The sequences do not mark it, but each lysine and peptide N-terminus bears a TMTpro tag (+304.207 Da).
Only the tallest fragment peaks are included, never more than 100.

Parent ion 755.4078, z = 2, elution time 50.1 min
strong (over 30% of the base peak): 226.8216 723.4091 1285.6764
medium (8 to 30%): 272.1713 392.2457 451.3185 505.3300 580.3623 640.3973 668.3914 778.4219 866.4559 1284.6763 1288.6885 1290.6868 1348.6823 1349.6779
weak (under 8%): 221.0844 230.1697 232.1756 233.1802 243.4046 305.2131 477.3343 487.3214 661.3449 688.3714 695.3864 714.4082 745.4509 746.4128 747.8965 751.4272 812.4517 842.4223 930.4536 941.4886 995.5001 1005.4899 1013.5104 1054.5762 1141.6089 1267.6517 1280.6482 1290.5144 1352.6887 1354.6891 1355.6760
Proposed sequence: SLYM[Oxidation]DEK (99%)
PTMs: oxidation on M4
Elemental formula: C54[13C]14H110N10[15N]4O21S
Mass error: -2.1 ppm
Share of listed intensity explained: 51%
Bond coverage: 6 of 6
Residues the ladder does not order: none
Fragment assignments: 305.21 tag ion; 392.25 b1; 451.32 y1; 477.33 a2; 487.32 b2-H2O; 505.33 b2; 580.36 y2; 640.40 a3; 668.39 b3; 695.39 y3; 723.41 parent-CH4SO++; 751.43 b4-CH4SO; 778.42 y4-CH4SO; 842.42 y4; 866.46 b5-CH4SO; 930.45 b5; 941.49 y5-CH4SO; 995.50 b6-CH4SO; 1005.49 y5; 1054.58 y6-CH4SO

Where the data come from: The sample derives from Bdellovibrio bacteriovorus HD100. Sample conditions: strain: HD100 and K-12 MG1655; material: cell pellet; genotype: wild type; medium: Ca/HEPES buffer. The digesting enzyme was trypsin. The mass spectrometer was Orbitrap Fusion Lumos.